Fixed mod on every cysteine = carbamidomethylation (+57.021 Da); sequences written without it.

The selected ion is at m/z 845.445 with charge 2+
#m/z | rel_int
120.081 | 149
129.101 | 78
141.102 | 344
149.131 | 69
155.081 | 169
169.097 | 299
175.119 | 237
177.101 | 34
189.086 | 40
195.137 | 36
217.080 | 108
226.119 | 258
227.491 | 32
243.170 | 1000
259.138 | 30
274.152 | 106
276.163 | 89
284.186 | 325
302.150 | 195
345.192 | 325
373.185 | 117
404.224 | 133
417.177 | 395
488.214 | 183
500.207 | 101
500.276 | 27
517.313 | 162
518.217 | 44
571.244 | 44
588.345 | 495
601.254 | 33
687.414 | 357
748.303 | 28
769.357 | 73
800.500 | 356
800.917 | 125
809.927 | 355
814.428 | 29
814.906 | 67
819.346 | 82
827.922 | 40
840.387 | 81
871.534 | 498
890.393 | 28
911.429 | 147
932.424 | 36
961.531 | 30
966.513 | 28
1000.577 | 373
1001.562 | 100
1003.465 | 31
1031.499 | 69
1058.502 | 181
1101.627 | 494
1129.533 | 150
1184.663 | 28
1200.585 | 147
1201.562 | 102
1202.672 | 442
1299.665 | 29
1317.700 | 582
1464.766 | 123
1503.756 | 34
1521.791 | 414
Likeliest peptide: APGFDTTEALVALQTR
Confidence: 0.99
Lower-ranked matches: none found
Modifications: none | Elemental formula: C74H120N20O25 | Monoisotopic mass: 1688.8733 Da | Explained intensity: 71% | Protein's organism: Myxococcus xanthus | Observed mass: 1688.875 Da | Order not shown by the fragments: none
Peaks accounted for:
- 1317.70: y12
- 871.53: y8
- 588.35: y5
- 1101.63: y10
- 1202.67: y11
- 1521.79: y14
- 417.18: PGFD internal
- 1000.58: y9
- 687.41: y6
- 800.50: y7
- 809.93: y15²⁺
- 141.10: a2
- 345.19: a4
- 169.10: b2
- 226.12: b3
- 175.12: y1
- 302.15: PGF internal
- 488.21: b5
- 155.08: PG internal
- 517.31: y4
- 120.08: imm(F)
- 404.22: y3
- 800.92: y15-H2O²⁺
- 1464.77: y13
- 373.19: b4
- 217.08: DT internal
- 276.16: y2
- 819.35: b8
- 571.24: b6-H2O
- 189.09: DT-CO internal
- 1003.47: b10
- 259.14: y2-NH3
- 1184.66: y11-H2O
- 890.39: b9
- 500.28: y4-NH3

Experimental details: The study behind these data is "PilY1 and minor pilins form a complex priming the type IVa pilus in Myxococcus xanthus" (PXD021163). Sample from Myxococcus xanthus DK 1622. Sample details: strain: DK1622 derivative. Digestion protease: trypsin. Note that the instrument was Q Exactive.